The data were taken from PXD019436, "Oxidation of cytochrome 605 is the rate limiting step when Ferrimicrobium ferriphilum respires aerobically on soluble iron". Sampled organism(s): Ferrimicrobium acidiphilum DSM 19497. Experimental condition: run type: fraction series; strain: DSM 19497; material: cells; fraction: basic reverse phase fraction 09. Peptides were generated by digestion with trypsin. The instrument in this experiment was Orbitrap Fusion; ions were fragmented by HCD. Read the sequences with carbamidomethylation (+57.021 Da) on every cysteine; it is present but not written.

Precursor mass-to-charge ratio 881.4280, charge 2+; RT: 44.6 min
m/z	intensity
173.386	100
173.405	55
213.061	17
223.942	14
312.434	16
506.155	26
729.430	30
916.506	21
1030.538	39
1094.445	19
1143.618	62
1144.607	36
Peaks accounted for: y(7) at 729.430; y(9) +DW at 1030.538; y(10) +L at 1143.618; b(4) at 506.155
Plausible peptides:
1. M[+15.9949]NDEILDWGIAELAR, fairly high
Molecular formula: C76H120N20O26S; Calculated monoisotopic mass: 1760.8403 Da; Precursor mass error: +0.6 ppm; Explained intensity: 36%; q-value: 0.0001; Protein: Glutamyl-tRNA(Gln) amidotransferase subunit A (gatA1, A0A0D8FW34); Residues: 1-15; Observed mass: 1760.841 Da; Residues the ladder does not order: M1-E4, D7-W8, G9-R15